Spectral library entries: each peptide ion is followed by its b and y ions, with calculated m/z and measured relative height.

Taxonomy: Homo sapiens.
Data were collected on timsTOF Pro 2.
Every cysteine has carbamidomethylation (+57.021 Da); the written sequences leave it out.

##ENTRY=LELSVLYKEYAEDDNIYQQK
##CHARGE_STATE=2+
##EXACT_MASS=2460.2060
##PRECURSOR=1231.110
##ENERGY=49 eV
403.230 (16) [y3] 566.293 (27) [y4] 655.403 (100) [b6] 793.420 (57) [y6] 946.561 (38) [b8]
1386.617 (29) [y11] 1515.660 (14) [y12] 1643.755 (32) [y13] 1668.800 (13) [b14]

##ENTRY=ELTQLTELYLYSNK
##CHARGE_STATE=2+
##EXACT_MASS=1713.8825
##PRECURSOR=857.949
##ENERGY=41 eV
243.134 (15) [b2] 261.156 (70) [y2] 344.182 (100) [b3] 348.188 (100) [y3] 472.240 (71) [b4]
511.251 (66) [y4] 585.324 (15) [b5] 624.335 (76) [y5] 686.372 (47) [b6] 787.398 (65) [y6]
815.415 (95) [b7] 900.483 (14) [y7] 928.499 (56) [b8] 1029.525 (27) [y8] 1130.573 (62) [y9]
1204.646 (38) [b10] 1243.657 (13) [y10] 1371.715 (30) [y11]

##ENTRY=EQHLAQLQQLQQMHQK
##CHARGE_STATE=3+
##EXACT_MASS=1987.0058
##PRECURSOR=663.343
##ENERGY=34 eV
395.167 (36) [b3] 412.230 (33) [y3] 474.749 (34) [b8++] 508.251 (31) [b4] 520.769 (14) [y8++]
538.778 (12) [b9++] 543.271 (14) [y4] 579.289 (30) [b5] 641.340 (15) [y10++] 671.329 (24) [y5]
707.347 (100) [b6] 797.430 (17) [y13++] 799.388 (13) [y6] 820.431 (5) [b7] 865.960 (14) [y14++]
912.472 (30) [y7] 948.490 (32) [b8] 1040.531 (11) [y8] 1076.548 (16) [b9] 1168.589 (32) [y9]
1189.632 (14) [b10] 1281.673 (11) [y10] 1409.732 (27) [y11]

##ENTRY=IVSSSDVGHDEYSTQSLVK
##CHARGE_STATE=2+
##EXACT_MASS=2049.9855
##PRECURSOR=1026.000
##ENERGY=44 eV
359.265 (92) [y3] 688.351 (50) [b7] 762.436 (75) [y7] 925.499 (100) [y8] 997.458 (71) [b10]
1054.542 (38) [y9] 1126.501 (21) [b11] 1169.568 (65) [y10] 1289.564 (69) [b12] 1306.627 (90) [y11]
1363.649 (21) [y12] 1376.596 (23) [b13] 1692.735 (79) [b16]

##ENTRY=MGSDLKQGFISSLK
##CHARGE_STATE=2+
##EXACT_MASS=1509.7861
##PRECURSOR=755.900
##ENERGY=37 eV
260.197 (90) [y2] 276.101 (65) [b3] 347.229 (69) [y3] 391.128 (41) [b4] 434.261 (34) [y4]
504.212 (38) [b5] 547.345 (85) [y5] 632.307 (31) [b6] 751.435 (43) [y7] 760.366 (18) [b7]
817.387 (100) [b8] 879.493 (16) [y8] 1007.588 (15) [y9] 1077.540 (19) [b10] 1120.672 (43) [y10]
1164.572 (18) [b11] 1251.604 (15) [b12] 1322.731 (15) [y12]

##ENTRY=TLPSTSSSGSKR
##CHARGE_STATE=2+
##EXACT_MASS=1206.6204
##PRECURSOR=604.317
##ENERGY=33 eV
303.214 (68) [y2] 447.267 (55) [y4] 534.299 (51) [y5] 587.304 (100) [b6] 621.331 (66) [y6]
708.363 (89) [y7] 809.411 (55) [y8] 896.443 (50) [y9] 993.496 (74) [y10]

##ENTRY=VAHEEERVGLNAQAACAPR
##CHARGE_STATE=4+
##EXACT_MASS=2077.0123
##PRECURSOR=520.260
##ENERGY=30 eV
272.172 (19) [y2] 287.642 (17) [y5++] 308.172 (30) [b3] 343.209 (18) [y3] 426.204 (45) [b7++]
437.214 (14) [b4] 475.738 (38) [b8++] 503.239 (90) [y4] 504.249 (14) [b9++] 560.791 (93) [b10++]
574.277 (100) [y5] 617.812 (56) [b11++] 645.314 (44) [y6] 653.331 (25) [b12++] 695.299 (28) [b6]
717.360 (8) [b13++] 773.372 (7) [y7] 950.469 (22) [b8] 952.458 (41) [b18++] 1120.575 (8) [b10]
1305.655 (15) [b12]

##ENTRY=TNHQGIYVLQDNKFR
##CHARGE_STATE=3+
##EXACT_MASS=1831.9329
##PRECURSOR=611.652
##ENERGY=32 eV
460.751 (12) [y7++] 481.215 (33) [b4] 538.237 (100) [b5] 564.325 (49) [y4] 635.315 (53) [b11++]
651.321 (26) [b6] 676.870 (89) [y11++] 679.352 (57) [y5] 807.411 (13) [y6] 809.428 (25) [y13++]
814.384 (69) [b7] 913.453 (13) [b8] 920.495 (51) [y7] 1019.563 (11) [y8] 1182.627 (63) [y9]

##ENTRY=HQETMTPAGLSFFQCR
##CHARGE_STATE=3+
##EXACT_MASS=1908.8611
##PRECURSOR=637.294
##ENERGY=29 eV
395.167 (14) [b3] 463.208 (12) [y3] 577.269 (61) [b11++] 591.790 (49) [y10++] 610.277 (100) [y4]
627.255 (12) [b5] 650.803 (58) [b12++] 728.303 (77) [b6] 757.345 (59) [y5] 758.358 (26) [y13++]
844.377 (56) [y6] 953.415 (26) [b9] 1014.483 (47) [y8] 1066.499 (17) [b10] 1085.520 (25) [y9]
1182.572 (15) [y10] 1283.620 (43) [y11]

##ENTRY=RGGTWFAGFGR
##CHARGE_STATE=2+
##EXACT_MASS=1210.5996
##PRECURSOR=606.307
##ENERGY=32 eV
372.199 (73) [b4] 436.230 (63) [y4] 507.267 (100) [y5] 654.336 (64) [y6] 705.347 (37) [b6]
833.405 (83) [b8] 840.415 (44) [y7] 980.474 (36) [b9] 1037.495 (17) [b10] 1055.506 (81) [y10]

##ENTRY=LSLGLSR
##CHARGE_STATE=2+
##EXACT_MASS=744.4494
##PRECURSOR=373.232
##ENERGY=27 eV
201.123 (43) [b2] 371.229 (23) [b4] 375.235 (48) [y3] 432.257 (100) [y4] 545.341 (76) [y5]
632.373 (88) [y6]

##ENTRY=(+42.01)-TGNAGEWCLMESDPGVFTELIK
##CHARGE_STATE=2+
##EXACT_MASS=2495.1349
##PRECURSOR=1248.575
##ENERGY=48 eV
315.130 (21) [b3] 373.281 (12) [y3] 386.167 (79) [b4] 502.324 (24) [y4] 572.231 (12) [b6]
603.371 (56) [y5] 750.440 (32) [y6] 758.310 (36) [b7] 918.341 (30) [b8] 1003.582 (100) [y9]
1031.425 (11) [b9] 1118.609 (22) [y10] 1162.466 (42) [b10] 1205.641 (89) [y11] 1291.508 (24) [b11]
1334.684 (10) [y12] 1465.724 (26) [y13] 1578.808 (11) [y14]